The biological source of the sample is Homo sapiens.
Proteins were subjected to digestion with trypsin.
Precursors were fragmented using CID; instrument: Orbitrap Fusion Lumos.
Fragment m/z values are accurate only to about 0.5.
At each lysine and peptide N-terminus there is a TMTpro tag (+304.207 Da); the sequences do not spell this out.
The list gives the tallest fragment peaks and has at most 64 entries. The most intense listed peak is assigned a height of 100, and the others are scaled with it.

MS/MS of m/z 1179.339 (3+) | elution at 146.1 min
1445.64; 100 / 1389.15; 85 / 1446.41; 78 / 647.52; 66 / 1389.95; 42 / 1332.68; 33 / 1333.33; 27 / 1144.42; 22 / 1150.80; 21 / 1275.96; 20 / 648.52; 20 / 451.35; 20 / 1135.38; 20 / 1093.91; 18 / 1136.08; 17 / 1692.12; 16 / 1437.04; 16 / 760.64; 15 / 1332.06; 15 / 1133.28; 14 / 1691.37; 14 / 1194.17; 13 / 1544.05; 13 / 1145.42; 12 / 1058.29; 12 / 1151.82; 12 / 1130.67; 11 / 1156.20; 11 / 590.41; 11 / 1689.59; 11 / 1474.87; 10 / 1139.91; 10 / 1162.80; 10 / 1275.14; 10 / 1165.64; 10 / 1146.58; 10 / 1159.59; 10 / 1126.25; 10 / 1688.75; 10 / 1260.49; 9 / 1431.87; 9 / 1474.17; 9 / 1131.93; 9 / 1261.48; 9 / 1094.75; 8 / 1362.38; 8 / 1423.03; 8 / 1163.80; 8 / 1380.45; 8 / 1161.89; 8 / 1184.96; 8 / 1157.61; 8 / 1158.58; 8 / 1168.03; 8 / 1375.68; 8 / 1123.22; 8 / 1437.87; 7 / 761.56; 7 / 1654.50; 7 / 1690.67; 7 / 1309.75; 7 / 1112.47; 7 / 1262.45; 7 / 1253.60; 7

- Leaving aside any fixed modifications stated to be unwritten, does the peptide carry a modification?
  The answer is no.

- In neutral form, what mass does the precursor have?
  3534.995 Da, obtained as 3 × (m/z − 1.00728).

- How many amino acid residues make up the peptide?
  27 amino acid residues.

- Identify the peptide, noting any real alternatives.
  1. AVDQSVLLMRPEAELSAATVYNLLPVK [confident, 99%]

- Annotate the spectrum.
  m/z 451.35: y1
m/z 590.41: b3
m/z 647.52: y3
m/z 648.52: y3 13C
m/z 760.64: y4
m/z 761.56: y4 13C
m/z 1058.29: b17(2+)
m/z 1093.91: b18(2+)
m/z 1130.67: b8
m/z 1135.38: b19-H2O(2+)
m/z 1144.42: b19(2+)
m/z 1150.80: y7
m/z 1151.82: y7 13C
m/z 1184.96: b20-H2O(2+)
m/z 1260.49: y20(2+)
m/z 1275.14: b21(2+)
m/z 1332.68: b22(2+)
m/z 1389.15: b23(2+)
m/z 1445.64: b24(2+)
m/z 1474.17: y24(2+)
m/z 1474.87: y11-H2O

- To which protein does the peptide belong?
  Alpha-2-macroglobulin (A2M, Q7SIH1, Bos taurus), residues 599 to 625.

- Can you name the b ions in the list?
  b3, b8, b17, b18, b19, b21, b22, b23 and b24.

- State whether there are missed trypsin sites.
  The peptide contains none.